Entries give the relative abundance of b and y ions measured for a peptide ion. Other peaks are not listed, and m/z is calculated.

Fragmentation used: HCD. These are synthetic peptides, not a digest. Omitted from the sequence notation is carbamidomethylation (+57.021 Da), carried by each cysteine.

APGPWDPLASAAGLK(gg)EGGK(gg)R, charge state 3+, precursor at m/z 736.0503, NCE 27
169.097=16(b2) 175.119=18(y1) 226.119=7(b3) 417.257=5(y2) 451.744=33(y6 2+) 474.278=12(y3) 508.286=27(y7 2+) 509.251=11(b5)
531.300=58(y4) 536.797=43(y8 2+) 572.315=33(y9 2+) 607.834=11(y10 2+) 624.278=29(b6) 651.350=13(y11 2+) 660.342=94(y5) 686.868=6(y12 2+)
773.904=11(b15 2+) 791.937=100(y14 2+) 834.414=21(b8) 838.426=8(b16 2+) 849.450=35(y15 2+) 902.480=71(y6) 905.452=20(b9) 942.490=17(y16 2+)
991.016=15(y17 2+) 992.484=14(b10) 1015.564=13(y7) 1016.516=10(b19 2+) 1019.527=65(y18 2+) 1063.521=17(b11) 1072.586=51(y8) 1134.558=18(b12)
1143.623=18(y9) 1191.579=26(b13) 1214.660=6(y10) 1301.692=7(y11) 1304.663=14(b14)

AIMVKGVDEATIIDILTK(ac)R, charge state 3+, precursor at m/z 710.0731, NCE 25
175.119=6(y1) 345.224=14(y2) 446.272=51(y3) 450.779=10(y7 2+) 558.292=27(b11 2+) 559.356=49(y4) 671.376=13(b13 2+) 672.440=33(y5)
728.889=31(b14 2+) 787.467=100(y6) 900.551=77(y7) 943.492=22(b9) 972.545=9(y17 2+) 1115.577=50(b11) 1228.661=13(b12)

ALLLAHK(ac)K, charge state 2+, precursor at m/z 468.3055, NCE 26
147.113=5(y1) 185.128=76(b2) 263.161=2(y4 2+) 298.213=49(b3) 317.218=21(y2) 319.703=14(y5 2+) 376.245=92(y6 2+) 411.297=7(b4)
432.787=26(y7 2+) 454.277=31(y3) 482.334=3(b5) 525.314=85(y4) 619.393=3(b6) 638.398=100(y5) 751.482=95(y6) 789.498=4(b7)
864.567=2(y7)

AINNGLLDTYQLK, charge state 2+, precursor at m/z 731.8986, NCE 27
147.113=9(y1) 185.128=21(b2) 260.197=12(y2) 299.171=16(b3) 388.255=9(y3) 413.214=7(b4) 470.236=13(b5) 551.319=10(y4)
583.320=8(b6) 639.838=17(y11 2+) 652.366=22(y5) 696.404=5(b7) 767.393=58(y6) 811.431=2(b8) 880.477=100(y7) 993.562=24(y8)
1050.583=44(y9) 1164.626=26(y10) 1278.669=28(y11) 1316.684=1(b12)